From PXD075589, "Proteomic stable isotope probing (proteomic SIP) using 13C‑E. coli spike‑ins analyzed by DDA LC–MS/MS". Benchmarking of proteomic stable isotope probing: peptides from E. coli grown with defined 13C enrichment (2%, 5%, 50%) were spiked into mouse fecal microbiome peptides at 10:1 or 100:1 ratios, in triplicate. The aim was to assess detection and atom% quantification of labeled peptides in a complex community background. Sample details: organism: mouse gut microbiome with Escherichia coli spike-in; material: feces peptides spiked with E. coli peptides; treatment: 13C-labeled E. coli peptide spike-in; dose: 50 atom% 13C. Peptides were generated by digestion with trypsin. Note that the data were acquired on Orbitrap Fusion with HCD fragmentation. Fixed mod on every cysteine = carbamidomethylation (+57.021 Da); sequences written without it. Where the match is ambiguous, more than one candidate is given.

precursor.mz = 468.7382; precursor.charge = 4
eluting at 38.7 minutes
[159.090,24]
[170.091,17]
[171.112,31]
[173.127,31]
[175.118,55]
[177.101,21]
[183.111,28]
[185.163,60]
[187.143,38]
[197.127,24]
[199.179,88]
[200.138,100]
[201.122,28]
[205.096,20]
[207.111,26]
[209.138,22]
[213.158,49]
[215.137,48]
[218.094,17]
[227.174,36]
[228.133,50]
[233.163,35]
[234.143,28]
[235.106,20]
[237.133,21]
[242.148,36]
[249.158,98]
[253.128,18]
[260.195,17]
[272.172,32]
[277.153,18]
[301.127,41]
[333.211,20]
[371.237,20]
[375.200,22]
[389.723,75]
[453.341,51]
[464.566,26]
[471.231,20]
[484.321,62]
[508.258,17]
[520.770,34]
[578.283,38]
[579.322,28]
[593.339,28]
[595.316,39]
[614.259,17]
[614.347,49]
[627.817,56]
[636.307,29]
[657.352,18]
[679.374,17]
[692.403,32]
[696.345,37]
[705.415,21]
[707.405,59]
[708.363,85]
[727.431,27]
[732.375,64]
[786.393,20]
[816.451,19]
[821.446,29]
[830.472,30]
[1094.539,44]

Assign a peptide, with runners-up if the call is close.
FGLYHVDFDHVNRPR (0.99)

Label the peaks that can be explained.
y6^2+ (389.723), y10^2+ (627.817), y1 (175.118), y9^2+ (578.283), y11^2+ (696.345), y8^2+ (520.770), y2 (272.172), y11^3+ (464.566), a2 (177.101), b2 (205.096)